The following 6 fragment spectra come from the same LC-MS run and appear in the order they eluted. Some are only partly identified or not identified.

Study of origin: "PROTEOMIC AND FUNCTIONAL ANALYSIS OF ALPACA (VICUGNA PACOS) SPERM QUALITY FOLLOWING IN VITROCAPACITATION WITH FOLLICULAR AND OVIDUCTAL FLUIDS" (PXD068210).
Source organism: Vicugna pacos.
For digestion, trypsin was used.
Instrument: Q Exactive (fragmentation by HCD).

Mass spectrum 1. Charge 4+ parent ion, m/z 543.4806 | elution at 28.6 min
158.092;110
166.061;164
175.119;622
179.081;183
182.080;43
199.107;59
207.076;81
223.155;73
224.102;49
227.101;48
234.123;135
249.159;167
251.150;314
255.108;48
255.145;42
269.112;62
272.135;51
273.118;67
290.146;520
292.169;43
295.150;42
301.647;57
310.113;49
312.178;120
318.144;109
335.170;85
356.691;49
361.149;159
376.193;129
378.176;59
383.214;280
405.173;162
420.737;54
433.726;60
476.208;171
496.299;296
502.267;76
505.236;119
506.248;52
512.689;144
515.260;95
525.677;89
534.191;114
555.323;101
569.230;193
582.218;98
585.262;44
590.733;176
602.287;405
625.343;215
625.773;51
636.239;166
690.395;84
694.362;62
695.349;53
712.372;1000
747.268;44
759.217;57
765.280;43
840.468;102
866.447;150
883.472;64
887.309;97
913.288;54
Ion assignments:
175.119: y1
290.146: y2
251.150: b2
590.733: b9(2+)
476.208: y4
636.239: y5
405.173: y3
158.092: y1-17
582.218: b9-17(2+)
223.155: a2
273.118: y2-17
272.135: y2-18
310.113: y5-17(2+)
747.268: y6-18
765.280: y6
Likeliest peptide: IHK[+43.0058]EC[+57.0215]C[+57.0215]HGDLLEC[+57.0215]ADDR, probability 60%

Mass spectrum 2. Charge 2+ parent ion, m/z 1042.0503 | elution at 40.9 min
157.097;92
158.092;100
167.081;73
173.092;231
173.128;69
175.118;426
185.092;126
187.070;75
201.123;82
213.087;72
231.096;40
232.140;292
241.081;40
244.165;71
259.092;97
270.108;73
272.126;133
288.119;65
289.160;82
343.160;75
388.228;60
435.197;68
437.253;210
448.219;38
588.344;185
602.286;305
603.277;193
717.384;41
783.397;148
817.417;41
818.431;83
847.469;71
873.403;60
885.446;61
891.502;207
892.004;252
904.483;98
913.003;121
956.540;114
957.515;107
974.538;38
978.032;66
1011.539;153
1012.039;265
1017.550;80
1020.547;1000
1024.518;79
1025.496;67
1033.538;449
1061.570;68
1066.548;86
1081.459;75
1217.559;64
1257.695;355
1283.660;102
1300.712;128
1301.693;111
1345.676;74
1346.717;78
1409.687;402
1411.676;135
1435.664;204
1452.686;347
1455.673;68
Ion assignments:
1033.538: parent-17(2+)
175.118: y1
783.397: b7
1300.712: y12
913.003: y17(2+)
1283.660: y12-17
158.092: y1-17
904.483: y17-17(2+)
259.092: b2
1066.548: b10
1017.550: y9
435.197: y4-17
241.081: b2-18
231.096: a2
Likeliest peptide: EEAPSLRPVSPPISK[+43.0058]GGYR, probability 40%

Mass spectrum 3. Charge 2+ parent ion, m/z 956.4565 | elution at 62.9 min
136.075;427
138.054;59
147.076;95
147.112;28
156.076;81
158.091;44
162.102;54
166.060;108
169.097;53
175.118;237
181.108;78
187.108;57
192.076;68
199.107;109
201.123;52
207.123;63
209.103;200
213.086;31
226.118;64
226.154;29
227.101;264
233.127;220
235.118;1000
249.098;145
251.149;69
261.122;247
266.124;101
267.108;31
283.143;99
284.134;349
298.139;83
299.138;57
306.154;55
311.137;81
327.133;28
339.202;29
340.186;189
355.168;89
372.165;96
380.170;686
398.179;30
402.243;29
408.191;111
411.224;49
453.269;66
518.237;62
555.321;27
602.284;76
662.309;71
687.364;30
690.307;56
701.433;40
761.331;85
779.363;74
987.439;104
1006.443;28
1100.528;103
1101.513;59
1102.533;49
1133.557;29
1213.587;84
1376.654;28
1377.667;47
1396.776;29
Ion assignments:
235.118: b2
380.170: b3-18
136.075: imm Y
284.134: y2
227.101: internal PE
261.122: internal PY
233.127: internal PY-28
209.103: internal AH
340.186: internal PEL
408.191: internal PYF
199.107: internal PE-28
987.439: b8-18
1100.528: b9-18
266.124: y2-18
283.143: internal YF-28
372.165: internal YAH
147.076: y1
355.168: y3
761.331: b6-18
1213.587: b10-18
298.139: internal APE
311.137: internal YF
181.108: internal AH-28
453.269: internal PELL
207.123: a2
518.237: y4
299.138: internal YY-28
690.307: b5-18
169.097: internal AP
411.224: internal APEL
1377.667: b11-18 M+1
267.108: y2-17
398.179: b3
1133.557: y9
327.133: internal YY
1376.654: b11-18
Likeliest peptide: HPYFYAPELLYYAHQ, probability 99%
Backbone bonds with an ion: 7 of 14; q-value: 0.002; Peptide ends: one end was not made by the enzyme; Order taken from the database: H1-P2, F4-A6, P7-Y11

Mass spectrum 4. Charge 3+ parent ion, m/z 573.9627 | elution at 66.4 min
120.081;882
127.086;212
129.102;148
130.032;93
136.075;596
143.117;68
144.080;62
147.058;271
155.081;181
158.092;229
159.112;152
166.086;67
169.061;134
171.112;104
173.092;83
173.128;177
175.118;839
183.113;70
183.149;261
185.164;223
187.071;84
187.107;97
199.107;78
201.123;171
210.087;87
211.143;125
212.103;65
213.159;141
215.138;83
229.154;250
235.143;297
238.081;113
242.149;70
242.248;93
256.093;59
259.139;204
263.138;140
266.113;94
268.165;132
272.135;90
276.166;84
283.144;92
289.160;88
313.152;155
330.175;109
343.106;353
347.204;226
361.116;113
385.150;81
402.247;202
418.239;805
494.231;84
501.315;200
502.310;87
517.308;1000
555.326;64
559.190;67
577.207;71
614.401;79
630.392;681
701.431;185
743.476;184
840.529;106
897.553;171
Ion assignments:
517.308: y5
120.081: imm F
175.118: y1
418.239: y4
630.392: y6
343.106: b3-18
183.149: internal PL-28
158.092: y1-17
347.204: y3
185.164: internal LV-28
127.086: internal GP-28
259.139: y2-17
743.476: y7
155.081: internal GP
897.553: y9
159.112: internal SV-28
213.159: internal LV
169.061: b2-18
268.165: internal GPL
211.143: internal PL
361.116: b3
330.175: y3-17
840.529: y8
171.112: internal VA
187.107: internal SV
276.166: y2
187.071: b2
173.092: internal AT
577.207: b5-18
242.149: internal VAA
143.117: internal VA-28
Likeliest peptide: EGC[+71.0371]FSVEGPLLVAATR, probability 90%
Backbone bonds with an ion: 11 of 15; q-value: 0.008; Order taken from the database: E1-G2, F4-E7

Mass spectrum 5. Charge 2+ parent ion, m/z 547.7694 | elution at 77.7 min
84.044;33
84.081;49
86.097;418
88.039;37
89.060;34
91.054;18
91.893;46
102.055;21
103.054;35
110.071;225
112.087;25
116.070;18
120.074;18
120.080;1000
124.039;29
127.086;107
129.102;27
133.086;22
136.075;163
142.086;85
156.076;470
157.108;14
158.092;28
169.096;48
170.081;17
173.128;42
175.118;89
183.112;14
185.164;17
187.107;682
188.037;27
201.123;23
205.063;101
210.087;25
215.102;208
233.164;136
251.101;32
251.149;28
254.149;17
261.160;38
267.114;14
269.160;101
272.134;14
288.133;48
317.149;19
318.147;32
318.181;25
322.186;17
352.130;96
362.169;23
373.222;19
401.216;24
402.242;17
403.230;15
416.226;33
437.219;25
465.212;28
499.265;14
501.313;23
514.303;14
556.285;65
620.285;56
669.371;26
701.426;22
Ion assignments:
120.080: imm F
187.107: a2
156.076: y1
86.097: imm L/I
110.071: imm H
215.102: b2
233.164: internal FL-28
205.063: internal GM[+15.9949]
269.160: y2
352.130: internal GM[+15.9949]F
556.285: y5-64
620.285: y5
261.160: internal FL
88.039: a1
416.226: y3
318.147: internal LGM[+15.9949]
251.149: y2-18
465.212: internal FLGM[+15.9949]
669.371: y6-64
318.181: internal FLG
362.169: b3
499.265: y4-64
Likeliest peptide: DVFLGM[+15.9949]FLH, probability 98%
Backbone bonds with an ion: 6 of 8; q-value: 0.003; Peptide ends: one end was not made by the enzyme; Order taken from the database: D1-V2, G5-M6

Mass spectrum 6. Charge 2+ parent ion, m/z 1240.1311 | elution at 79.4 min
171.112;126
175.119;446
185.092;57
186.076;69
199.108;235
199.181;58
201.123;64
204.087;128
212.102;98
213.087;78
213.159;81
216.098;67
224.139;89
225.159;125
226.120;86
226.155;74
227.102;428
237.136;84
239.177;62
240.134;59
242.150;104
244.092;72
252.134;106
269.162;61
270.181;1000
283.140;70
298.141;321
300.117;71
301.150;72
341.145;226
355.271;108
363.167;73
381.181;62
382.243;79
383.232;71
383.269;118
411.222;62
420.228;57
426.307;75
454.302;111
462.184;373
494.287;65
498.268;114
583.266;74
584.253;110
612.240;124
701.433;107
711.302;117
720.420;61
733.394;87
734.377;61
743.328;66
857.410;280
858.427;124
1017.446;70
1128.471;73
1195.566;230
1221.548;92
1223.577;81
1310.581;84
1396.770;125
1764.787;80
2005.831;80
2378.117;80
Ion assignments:
270.181: b3
857.410: y7
171.112: b2
612.240: internal PFDDH
383.269: b4
498.268: y4
355.271: a4
1764.787: y14
1128.471: y9-17
363.167: internal FSQ
1017.446: y8
743.328: y6-17
Likeliest peptide: GLVLIAFSQYLQQC[+57.0215]PFDDHVK at M+1, probability 90%
Backbone bonds with an ion: 7 of 20; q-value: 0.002; Order taken from the database: G1-L2, I5-F7, S8-Q13, P15-D17, D18-K21